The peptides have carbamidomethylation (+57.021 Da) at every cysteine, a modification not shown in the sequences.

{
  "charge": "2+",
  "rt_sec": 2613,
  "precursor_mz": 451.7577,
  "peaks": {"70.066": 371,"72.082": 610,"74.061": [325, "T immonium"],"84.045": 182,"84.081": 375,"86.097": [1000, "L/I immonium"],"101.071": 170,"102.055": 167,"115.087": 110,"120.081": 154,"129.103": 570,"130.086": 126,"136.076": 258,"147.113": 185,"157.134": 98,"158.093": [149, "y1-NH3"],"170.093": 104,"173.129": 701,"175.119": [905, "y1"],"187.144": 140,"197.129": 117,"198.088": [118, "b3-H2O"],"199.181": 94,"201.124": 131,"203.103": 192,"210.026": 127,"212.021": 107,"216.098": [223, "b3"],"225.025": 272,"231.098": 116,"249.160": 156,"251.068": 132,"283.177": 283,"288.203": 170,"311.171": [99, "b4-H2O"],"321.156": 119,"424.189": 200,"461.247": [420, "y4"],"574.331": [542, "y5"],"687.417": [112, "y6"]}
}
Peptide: GGTLINTAR
Certainty: 99%
Modified residues: none
Chemical formula: C37H67N13O13
Monoisotopic mass: 901.4981 Da
Measured neutral mass: 901.501 Da

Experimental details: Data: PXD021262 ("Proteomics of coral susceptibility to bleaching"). Sample conditions: organism: Montipora capitata; material: coral tissue and skeletal matrix. The peptides come from proteins digested with trypsin. The instrument was Q Exactive, and the fragmentation method was HCD.